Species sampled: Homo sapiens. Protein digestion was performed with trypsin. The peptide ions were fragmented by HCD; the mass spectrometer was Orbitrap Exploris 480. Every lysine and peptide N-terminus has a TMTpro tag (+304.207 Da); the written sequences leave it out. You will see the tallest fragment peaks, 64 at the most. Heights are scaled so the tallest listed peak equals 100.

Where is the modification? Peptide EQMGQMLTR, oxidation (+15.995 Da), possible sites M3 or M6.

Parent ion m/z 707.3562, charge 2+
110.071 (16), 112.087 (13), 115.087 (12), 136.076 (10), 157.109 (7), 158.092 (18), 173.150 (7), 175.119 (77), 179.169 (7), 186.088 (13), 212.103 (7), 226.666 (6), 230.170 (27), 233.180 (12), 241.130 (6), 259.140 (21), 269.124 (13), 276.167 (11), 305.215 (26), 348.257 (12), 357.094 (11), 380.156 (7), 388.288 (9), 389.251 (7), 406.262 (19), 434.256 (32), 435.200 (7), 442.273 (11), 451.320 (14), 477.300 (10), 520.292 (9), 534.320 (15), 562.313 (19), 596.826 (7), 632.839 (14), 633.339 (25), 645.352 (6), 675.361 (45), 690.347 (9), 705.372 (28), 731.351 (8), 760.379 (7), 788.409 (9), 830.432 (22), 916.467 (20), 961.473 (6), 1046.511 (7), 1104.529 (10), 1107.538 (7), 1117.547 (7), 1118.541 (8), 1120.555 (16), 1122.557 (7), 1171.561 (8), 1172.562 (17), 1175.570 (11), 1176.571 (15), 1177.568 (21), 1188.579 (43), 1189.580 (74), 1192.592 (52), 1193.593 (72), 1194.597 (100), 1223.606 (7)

With the modification at M3, the peptide reads EQM[Oxidation]GQMLTR. Judged by y4 at 520.292 and y6 at 705.372, the fit is to M3 and not to M6.

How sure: very strong
Matched peaks: 112.087 (immonium R-NH3), 157.109 (y1-H2O), 158.092 (y1-NH3), 175.119 (y1), 259.140 (y2-NH3), 276.167 (y2), 305.215 (intact tag), 389.251 (y3), 406.262 (a1), 434.256 (b1), 520.292 (y4), 534.320 (a2), 562.313 (b2), 645.352 (b3-CH4SO), 675.361 (precursor-CH4SO(2+)), 705.372 (y6), 788.409 (y7-CH4SO), 830.432 (b5-CH4SO), 916.467 (y8-CH4SO), 961.473 (b6-CH4SO), 1120.555 (b7-H2O)